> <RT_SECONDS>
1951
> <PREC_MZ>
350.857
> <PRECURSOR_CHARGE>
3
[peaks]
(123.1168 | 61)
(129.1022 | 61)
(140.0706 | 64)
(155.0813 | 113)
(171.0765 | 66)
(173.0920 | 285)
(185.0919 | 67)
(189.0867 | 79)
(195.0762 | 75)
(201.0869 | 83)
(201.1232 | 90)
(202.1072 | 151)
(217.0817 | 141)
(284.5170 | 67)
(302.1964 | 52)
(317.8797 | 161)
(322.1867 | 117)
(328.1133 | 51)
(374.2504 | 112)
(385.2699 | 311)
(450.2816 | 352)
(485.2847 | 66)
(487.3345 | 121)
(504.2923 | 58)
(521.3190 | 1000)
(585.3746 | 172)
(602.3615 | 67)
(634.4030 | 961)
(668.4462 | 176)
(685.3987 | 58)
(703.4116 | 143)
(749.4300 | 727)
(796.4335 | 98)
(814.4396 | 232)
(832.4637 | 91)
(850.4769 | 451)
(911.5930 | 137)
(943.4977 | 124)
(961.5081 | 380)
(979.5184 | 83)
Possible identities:
* AETDLAKRF | 0.99
Modified residues: none
Monoisotopic mass: 1049.5506 Da
Share of listed intensity explained: 62%
Taxon: Homo sapiens
Order not fixed by the main ion series: R8-F9
Peak annotations:
173.0920	a2+
189.0867	internal TD-CO
201.0869	b2+
217.0817	internal TD
322.1867	y2+
450.2816	y3+
504.2923	y4-NH3+
521.3190	y4+
634.4030	y5+
749.4300	y6+
832.4637	y7-H2O+
850.4769	y7+
961.5081	y8-H2O+
979.5184	y8+

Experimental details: Sample species: Homo sapiens. Sample conditions: strain: C8166; material: T cell line cells; treatment: uninfected; extract: HLA class I-bound peptides (W6/32 immunoprecipitation). The experiment did not involve protease digestion of the sample. Acquisition instrument: Orbitrap Fusion Lumos.